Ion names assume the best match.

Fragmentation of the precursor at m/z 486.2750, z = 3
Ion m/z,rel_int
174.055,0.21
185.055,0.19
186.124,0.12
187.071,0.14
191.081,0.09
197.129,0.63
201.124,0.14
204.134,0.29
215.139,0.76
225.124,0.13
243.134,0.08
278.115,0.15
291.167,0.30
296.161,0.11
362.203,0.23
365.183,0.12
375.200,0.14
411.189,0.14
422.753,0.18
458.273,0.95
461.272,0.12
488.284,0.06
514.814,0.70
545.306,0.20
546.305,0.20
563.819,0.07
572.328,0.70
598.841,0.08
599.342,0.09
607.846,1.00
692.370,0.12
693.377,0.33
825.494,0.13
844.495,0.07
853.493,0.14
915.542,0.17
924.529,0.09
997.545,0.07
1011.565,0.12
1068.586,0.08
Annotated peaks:
y2-H2O: 186.124
internal-AD: 187.071
y2: 204.134
a2: 215.139
b2-H2O: 225.124
b2: 243.134
y3: 291.167
b3-H2O: 296.161
y4: 362.203
b4-H2O: 411.189
y8^2: 422.753
y9^2: 458.273
y5: 461.272
y10^2: 514.814
y11-NH3^2: 563.819
y11^2: 572.328
y12-H2O^2: 598.841
y12-H2O^2 isotope: 599.342
y12^2: 607.846
y8: 844.495
y9: 915.542
Leading candidate: ELADIANRIVASGK
How sure: very strong
Modified residues: none; Formula: C62H109N19O21; Calculated monoisotopic mass: 1455.8045 Da; Precursor error: -0.9 ppm; Matched intensity: 67%; Cleavages seen: 9 of 13; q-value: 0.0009; Protein: Fructose-bisphosphate aldolase (RvY_13880, A0A1D1VR71); Neutral mass: 1455.803 Da

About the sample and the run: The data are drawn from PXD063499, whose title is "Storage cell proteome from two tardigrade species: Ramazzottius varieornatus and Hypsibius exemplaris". Organisms in this study: Ramazzottius varieornatus and Hypsibius exemplaris. Sample conditions: material: storage cells; treatment: starved 48 h. Enzyme: trypsin. Note that the data were acquired on Orbitrap Exploris 480 with HCD fragmentation.